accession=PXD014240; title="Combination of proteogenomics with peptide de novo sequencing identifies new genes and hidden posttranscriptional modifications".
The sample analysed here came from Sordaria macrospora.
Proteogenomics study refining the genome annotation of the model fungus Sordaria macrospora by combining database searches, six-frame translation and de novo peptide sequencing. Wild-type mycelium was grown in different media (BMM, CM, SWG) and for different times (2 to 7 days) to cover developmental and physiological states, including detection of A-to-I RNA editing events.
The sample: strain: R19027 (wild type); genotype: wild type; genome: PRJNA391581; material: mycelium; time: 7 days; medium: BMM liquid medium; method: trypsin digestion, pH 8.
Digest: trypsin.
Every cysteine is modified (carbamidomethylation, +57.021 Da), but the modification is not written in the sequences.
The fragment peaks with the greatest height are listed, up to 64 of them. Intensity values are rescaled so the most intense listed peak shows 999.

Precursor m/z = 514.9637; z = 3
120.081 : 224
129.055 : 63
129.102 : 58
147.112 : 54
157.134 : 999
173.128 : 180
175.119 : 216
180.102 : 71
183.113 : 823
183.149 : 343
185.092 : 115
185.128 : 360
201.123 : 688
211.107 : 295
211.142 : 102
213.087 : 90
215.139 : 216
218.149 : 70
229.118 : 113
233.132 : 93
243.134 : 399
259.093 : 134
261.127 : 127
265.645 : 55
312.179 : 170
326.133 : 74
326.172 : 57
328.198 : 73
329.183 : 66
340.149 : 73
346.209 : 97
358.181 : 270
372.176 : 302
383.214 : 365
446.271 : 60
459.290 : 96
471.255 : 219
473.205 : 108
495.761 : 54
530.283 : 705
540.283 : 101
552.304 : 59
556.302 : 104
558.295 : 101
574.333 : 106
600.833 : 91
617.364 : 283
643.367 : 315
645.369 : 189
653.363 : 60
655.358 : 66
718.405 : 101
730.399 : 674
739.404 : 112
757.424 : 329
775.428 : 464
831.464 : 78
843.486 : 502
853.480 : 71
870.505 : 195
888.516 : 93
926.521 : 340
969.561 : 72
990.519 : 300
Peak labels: y1 +K = 147.11, y2 +A = 218.15, y3 +Q = 346.21, y4 +L = 459.29, y6 +TG = 617.36, y7 +T = 718.41, y8 +G = 775.43, y9 +L = 888.52, b2 +AI = 185.13, b5 +LEE = 556.30, b6 +V = 655.36, b9 +LGT = 926.52, y1-H2O = 129.10, y2-NH3 = 201.12, y3-H2O = 328.20, y3-NH3 = 329.18, y8-H2O = 757.42, y9-H2O = 870.51, y10-H2O = 969.56, a2 = 157.13, LEE internal = 372.18
Match: AILEEVLGTTGLQAK
Posterior probability: 0.99
Molecular formula: C68H119N17O23 | Calculated mass: 1541.8665 Da | Mass error: +1.8 ppm | Explained intensity: 36% | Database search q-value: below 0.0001 | Species: Sordaria macrospora | Observed mass: 1541.869 Da | Stretches of unproven order: A1-I2, L3-E5, T10-G11
Likely also present: EVDPIM[Oxidation]LSIFAHR, charge 3, m/z 515.27; its peaks: y1 = 175.12, b2 = 229.12, y2 = 312.18, y3 = 383.21, y4 = 530.28, y5 = 643.37, y6 = 730.40, y7 = 843.49, y8 = 990.52